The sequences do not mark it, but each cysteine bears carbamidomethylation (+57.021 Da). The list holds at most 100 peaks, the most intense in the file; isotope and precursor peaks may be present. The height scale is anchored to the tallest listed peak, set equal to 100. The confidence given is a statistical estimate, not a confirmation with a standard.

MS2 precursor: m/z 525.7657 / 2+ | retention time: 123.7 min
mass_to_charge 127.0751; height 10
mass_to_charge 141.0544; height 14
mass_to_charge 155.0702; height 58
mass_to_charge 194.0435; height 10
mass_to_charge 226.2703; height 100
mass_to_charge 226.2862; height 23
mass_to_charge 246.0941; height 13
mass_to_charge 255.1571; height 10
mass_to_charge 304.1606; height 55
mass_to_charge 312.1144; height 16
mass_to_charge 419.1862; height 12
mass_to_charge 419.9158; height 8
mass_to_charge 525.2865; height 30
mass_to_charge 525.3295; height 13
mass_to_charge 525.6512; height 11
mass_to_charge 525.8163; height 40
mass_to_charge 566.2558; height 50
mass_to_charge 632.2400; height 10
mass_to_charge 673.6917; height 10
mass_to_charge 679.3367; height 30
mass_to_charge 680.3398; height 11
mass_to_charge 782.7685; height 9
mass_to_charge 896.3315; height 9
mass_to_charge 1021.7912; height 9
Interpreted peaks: 304.1606 is y2 +ER; 419.1862 is y3 +D; 566.2558 is y4 +F; 679.3367 is y5 +L; 680.3398 is y5 13C
Suggested sequence: [Gln->pyro-Glu]-QFLLFDER (high)
Chemical formula: C50H71N11O14 | Theoretical neutral mass: 1049.5182 Da | Bonds covered: 4 of 7 | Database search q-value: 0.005 | Taxon: Chlamydomonas reinhardtii | Observed mass: 1049.517 Da | Order taken from the database: Q1-L3, E7-R8

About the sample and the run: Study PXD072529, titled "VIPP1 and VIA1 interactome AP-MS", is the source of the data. Species in the dataset: Synechocystis sp. PCC 6803 and Chlamydomonas reinhardtii. Sample details: extract: co-immunoprecipitation eluate, in-gel trypsin digest. Digestion protease: trypsin. The technique used to fragment the peptides was HCD.